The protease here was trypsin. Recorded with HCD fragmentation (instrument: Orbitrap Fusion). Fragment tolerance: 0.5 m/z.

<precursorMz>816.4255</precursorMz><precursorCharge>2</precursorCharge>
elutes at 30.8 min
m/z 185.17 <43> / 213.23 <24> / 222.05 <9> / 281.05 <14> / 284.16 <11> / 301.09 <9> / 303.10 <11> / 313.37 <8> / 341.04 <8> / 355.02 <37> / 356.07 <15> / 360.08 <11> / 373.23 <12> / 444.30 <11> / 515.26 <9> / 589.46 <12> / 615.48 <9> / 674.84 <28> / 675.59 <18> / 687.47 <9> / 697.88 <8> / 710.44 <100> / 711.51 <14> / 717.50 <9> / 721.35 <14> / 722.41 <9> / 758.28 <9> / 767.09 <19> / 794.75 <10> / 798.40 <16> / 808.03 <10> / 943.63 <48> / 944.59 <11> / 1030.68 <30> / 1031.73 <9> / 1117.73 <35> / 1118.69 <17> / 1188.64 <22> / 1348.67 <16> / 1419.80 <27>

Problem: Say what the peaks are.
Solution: [(589.46, "y(5)"), (717.50, "y(6)"), (943.63, "y(8)"), (1030.68, "y(9)"), (1117.73, "y(10)"), (1188.64, "y(11)"), (1348.67, "y(12)"), (674.84, "y(12)++"), (1419.80, "y(13)"), (710.44, "y(13)++"), (767.09, "y(14)++"), (213.23, "b(2)"), (284.16, "b(3)"), (444.30, "b(4)"), (515.26, "b(5)"), (185.17, "a(2)"), (944.59, "y(8) iso1"), (1031.73, "y(9) iso1"), (1118.69, "y(10) iso1")]

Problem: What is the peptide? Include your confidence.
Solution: VIAC[Carbamidomethyl]ASSPEKLETAR (prob. 0.99)

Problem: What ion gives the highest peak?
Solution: The signal at m/z 710.44 corresponds to y(13)++, namely the last 13 residues (ACASSPEKLETAR), charge 2+.

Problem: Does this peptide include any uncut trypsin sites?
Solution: The sequence shows 1: after K10.

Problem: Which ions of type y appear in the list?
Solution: y5, y6, y8, y9, y10, y11, y12, y13 and y14.

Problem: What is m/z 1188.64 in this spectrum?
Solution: The signal at m/z 1188.64 is annotated y(11): the last 11 residues (ASSPEKLETAR), charge 1+.